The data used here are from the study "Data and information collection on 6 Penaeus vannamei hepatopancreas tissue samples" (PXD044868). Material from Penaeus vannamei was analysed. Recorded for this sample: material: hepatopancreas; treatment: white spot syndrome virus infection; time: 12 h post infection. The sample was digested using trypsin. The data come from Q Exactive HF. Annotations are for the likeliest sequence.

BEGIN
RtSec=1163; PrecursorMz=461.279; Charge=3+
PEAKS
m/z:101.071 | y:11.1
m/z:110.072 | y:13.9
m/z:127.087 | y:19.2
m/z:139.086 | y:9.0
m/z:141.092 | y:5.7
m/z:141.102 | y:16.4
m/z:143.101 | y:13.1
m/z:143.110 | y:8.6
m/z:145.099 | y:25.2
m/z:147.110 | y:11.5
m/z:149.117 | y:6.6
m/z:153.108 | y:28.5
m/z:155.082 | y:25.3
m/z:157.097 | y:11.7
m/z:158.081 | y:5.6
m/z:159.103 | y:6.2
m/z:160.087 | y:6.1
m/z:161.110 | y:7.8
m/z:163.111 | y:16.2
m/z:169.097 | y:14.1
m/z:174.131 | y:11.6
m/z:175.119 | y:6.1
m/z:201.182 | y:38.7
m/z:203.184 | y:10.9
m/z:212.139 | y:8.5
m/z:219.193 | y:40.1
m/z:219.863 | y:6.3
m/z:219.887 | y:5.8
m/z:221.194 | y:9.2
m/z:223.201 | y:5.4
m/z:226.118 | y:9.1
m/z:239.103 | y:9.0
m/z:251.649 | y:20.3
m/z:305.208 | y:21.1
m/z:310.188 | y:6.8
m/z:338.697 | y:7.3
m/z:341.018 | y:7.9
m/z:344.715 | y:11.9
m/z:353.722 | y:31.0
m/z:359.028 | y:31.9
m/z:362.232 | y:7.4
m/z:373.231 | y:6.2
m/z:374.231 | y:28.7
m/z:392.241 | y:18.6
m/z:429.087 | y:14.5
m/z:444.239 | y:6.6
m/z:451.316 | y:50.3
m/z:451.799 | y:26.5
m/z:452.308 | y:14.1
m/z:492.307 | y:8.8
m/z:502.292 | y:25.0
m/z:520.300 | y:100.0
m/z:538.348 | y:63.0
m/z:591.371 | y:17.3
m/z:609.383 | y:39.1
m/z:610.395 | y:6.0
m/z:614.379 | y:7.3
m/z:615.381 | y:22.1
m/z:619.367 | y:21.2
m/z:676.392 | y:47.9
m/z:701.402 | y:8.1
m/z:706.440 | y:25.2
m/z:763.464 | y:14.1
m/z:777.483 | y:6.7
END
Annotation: 101.071 [imm Q]; 127.087 [internal-GP-CO]; 141.102 [internal-PA-CO]; 155.082 [internal-GP]; 157.097 [internal-VG]; 169.097 [internal-PA]; 226.118 [internal-GPA]; 305.208 [intact tag]; 344.715 [y(4)-H2O 2+]; 353.722 [y(4) 2+]; 373.231 [y(5)-H2O 2+]; 392.241 [b(1)]; 451.316 [y(1)]; 492.307 [a(2)]; 502.292 [b(2)-H2O]; 520.300 [b(2)]; 538.348 [y(2)]; 591.371 [a(3)]; 609.383 [y(3)]; 619.367 [b(3)]; 676.392 [b(4)]; 706.440 [y(4)]; 763.464 [y(5)]
Peptide: (itraq8)-SQVGPASK(itraq8)
Match probability: 0.99
Chemical formula: C46[13C]14H104N16[15N]2O18
Monoisotopic mass: 1380.8186 Da
Intensity explained: 53%
Backbone bonds with an ion: 7 of 7
Protein: Protein disulfide-isomerase (C7M84_004883, A0A423TJ95)
Measured neutral mass: 1380.815 Da